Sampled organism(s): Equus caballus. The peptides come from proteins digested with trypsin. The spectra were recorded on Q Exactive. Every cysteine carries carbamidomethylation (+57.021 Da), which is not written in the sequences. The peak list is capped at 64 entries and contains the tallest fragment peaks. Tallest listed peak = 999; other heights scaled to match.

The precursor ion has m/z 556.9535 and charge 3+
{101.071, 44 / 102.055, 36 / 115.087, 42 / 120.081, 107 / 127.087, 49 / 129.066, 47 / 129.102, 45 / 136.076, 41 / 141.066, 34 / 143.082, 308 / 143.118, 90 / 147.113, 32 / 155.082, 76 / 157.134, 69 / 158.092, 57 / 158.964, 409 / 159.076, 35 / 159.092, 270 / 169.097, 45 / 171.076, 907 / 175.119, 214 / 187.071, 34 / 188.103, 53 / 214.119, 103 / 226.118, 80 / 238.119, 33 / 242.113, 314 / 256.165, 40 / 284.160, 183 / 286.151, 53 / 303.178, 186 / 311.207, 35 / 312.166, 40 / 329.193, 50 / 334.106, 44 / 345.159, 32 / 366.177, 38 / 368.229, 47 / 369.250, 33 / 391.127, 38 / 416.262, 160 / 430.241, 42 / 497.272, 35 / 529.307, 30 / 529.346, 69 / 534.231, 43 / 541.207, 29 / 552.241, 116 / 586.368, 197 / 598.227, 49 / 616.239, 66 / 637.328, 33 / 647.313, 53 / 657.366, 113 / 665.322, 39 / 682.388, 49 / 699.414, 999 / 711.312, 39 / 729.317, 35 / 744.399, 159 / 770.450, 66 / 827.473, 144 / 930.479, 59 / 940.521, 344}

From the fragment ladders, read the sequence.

Precursor: m/z 556.9535; charge: 3+; neutral mass: 1667.839 Da.

y ions, from the C-terminus, starting at water plus a proton (19.018):
y1 175.119: +156.101 = R
y ion 303.178: +128.059 = tentatively Q, or A + G, order unknown
y ion 416.262: +113.084 = L/I
y ion 529.346: +113.084 = L/I
y ion 586.368: +57.022 = G
y ion 699.414: +113.046 = P(+15.99)
y ion 770.450: +71.036 = A
y ion 827.473: +57.023 = G
y ion 940.521: +113.048 = P(+15.99)
Interval from the last y ion to the full peptide (MH+): 728.32 = an unread stretch

b ladder, starting at 1.007 for a proton, read from the N-terminus:
b ion 187.071: +186.064 = tentatively W, or A + D, or E + G, order unknown
b ion 334.106: +147.035 = M(+15.99)
b ion 391.127: +57.021 = G
b ion 616.239: +225.112 = tentatively P + Q, order unknown
b ion 729.317: +113.078 = L/I

Reading, N- to C-terminus: <186.064>M[+15.9949]G<225.112>LP[+15.9949]GAP[+15.9949]GLL<128.059>R (unresolved stretches are given as masses). Mass does not tell L from I, so L stands for either.

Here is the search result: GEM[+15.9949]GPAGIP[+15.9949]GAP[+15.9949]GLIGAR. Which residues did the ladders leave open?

The gap of 186.064 is GE, calculated 186.064.
The gap of 225.112 is PAG, calculated 225.111.
The gap of 128.059 is GA, calculated 128.059.
Whole peptide: calculated 1667.830 Da, measured 1667.839.

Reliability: fairly confident
Peak assignments: E immonium 102.055, y1-NH3 158.092, a2 159.076, y1 175.119, b2 187.071, internal GPA 226.118, internal P[+15.9949]GA 242.113, internal GIP[+15.9949] 284.160, y3-NH3 286.151, y3 303.178, b3 334.106, b4 391.127, y4 416.262, y5 529.346, b6-H2O 541.207, b7-CH4SO 552.241, y6 586.368, b7-H2O 598.227, b7 616.239, b8-CH4SO 665.322, y7-NH3 682.388, y7 699.414, b8-H2O 711.312, b8 729.317, y8 770.450, y9 827.473, y10 940.521